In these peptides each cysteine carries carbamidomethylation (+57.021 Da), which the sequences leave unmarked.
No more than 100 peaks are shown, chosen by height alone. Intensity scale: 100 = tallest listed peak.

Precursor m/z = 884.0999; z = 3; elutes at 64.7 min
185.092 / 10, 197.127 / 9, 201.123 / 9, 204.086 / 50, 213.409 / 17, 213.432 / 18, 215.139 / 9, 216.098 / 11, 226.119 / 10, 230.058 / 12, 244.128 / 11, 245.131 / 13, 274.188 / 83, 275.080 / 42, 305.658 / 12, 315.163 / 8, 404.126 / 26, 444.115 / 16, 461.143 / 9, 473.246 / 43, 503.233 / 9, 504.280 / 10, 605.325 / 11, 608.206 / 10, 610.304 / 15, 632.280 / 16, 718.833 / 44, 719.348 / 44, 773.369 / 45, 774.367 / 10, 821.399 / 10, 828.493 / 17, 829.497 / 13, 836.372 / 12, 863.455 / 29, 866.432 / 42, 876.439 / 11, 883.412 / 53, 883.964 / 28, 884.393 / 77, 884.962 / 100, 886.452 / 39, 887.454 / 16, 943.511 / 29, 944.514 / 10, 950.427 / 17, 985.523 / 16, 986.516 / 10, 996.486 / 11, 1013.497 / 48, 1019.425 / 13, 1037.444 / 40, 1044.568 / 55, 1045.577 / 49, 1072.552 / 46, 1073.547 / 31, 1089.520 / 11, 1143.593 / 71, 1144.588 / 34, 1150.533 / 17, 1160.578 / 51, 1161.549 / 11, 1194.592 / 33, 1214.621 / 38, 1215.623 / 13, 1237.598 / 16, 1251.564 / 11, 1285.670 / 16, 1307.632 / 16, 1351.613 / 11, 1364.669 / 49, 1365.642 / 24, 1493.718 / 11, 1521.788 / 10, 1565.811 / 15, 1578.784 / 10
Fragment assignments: y4+ at 473.246 | y5+ at 610.304 | y5++ at 305.658 | y6+ at 773.369 | y7+ at 886.452 | y8+ at 985.523 | y9+ at 1072.552 | y10+ at 1143.593 | y11+ at 1214.621 | y12+ at 1285.670 | b4+ at 503.233 | b5+ at 632.280 | b7+ at 836.372 | b9+ at 950.427 | b10+ at 1037.444 | b11+ at 1150.533 | b12+ at 1251.564 | b14++ at 718.833 | b21++ at 1089.520 | b10-H2O+ at 1019.425 | int GGSL at 315.163 | y6+ 13C at 774.367 | y7+ 13C at 887.454 | y9+ 13C at 1073.547 | y10+ 13C at 1144.588 | y11+ 13C at 1215.623
Plausible peptides:
1. RQSMEGFGGSLTNAAASVIYHSPNR: 99%
Modifications: none | Precursor mass error: +2.3 ppm | Explained intensity: 33% | Observed mass: 2649.278 Da | Residues the ladder does not order: R1-M4, G6-F7, S22-R25

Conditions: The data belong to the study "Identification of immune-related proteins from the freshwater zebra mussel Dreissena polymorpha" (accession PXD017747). Material from Dreissena polymorpha was analysed. Digestion: trypsin. The mass spectrometer used for acquisition was Q Exactive HF.